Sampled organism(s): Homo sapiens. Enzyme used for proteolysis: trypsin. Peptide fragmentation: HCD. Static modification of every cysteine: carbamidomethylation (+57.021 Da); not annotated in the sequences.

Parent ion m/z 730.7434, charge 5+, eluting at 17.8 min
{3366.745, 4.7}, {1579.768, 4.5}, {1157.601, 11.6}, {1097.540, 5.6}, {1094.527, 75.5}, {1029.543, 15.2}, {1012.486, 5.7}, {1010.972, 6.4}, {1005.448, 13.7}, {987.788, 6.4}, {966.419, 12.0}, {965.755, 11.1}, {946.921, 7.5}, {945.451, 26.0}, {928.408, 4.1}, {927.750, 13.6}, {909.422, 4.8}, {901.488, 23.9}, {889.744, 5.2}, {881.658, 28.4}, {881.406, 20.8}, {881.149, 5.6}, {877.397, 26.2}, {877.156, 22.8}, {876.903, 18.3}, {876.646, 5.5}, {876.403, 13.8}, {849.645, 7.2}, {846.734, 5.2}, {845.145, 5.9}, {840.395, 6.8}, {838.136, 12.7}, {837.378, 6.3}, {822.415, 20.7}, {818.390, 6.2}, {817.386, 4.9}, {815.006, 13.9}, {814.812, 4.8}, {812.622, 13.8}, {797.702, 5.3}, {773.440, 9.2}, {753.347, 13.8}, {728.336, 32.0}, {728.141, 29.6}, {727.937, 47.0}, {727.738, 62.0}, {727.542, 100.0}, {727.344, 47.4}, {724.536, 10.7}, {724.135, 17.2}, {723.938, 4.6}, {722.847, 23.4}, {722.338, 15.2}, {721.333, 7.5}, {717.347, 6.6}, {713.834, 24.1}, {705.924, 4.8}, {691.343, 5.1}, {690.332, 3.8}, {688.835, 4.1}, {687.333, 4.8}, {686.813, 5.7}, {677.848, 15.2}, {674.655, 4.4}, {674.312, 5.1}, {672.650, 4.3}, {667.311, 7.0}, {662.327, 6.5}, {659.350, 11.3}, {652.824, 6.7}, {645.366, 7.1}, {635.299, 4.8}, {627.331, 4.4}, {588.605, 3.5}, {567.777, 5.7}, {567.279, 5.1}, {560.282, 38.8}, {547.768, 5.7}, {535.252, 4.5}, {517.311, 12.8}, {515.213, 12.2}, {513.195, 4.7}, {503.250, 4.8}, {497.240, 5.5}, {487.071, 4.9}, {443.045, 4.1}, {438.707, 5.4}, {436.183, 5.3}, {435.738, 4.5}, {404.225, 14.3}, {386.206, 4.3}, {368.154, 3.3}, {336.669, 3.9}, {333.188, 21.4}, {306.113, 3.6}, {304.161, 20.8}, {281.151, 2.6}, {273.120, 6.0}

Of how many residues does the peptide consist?
29 residues in total.

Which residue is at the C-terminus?
Residue: arginine (R).

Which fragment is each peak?
281.15 y4^2, 304.16 y2, 336.67 y5-H2O^2, 386.21 b3, 435.74 b7^2, 438.71 y7^2, 497.24 b4-NH3, 567.28 y9^2, 567.78 y9^2 isotope, 588.61 y14^3, 672.65 b16^3, 674.31 y16^3, 686.81 b11^2, 688.84 y11^2, 690.33 y5, 727.34 parent-NH3^5, 727.54 parent-NH3^5 isotope, 727.74 parent-NH3^5 2nd isotope, 727.94 parent-NH3^5 3rd isotope, 753.35 y12^2, 876.40 y7, 946.92 y15^2, 965.76 y23^3, 1005.45 y8, 1010.97 y16^2

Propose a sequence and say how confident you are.
KQEQKLDDEEEEKKEEEEKDKEGEEKEER, almost certain

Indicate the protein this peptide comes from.
Histone-lysine N-methyltransferase 2B (KMT2B, Q9UMN6), residues 356 to 384.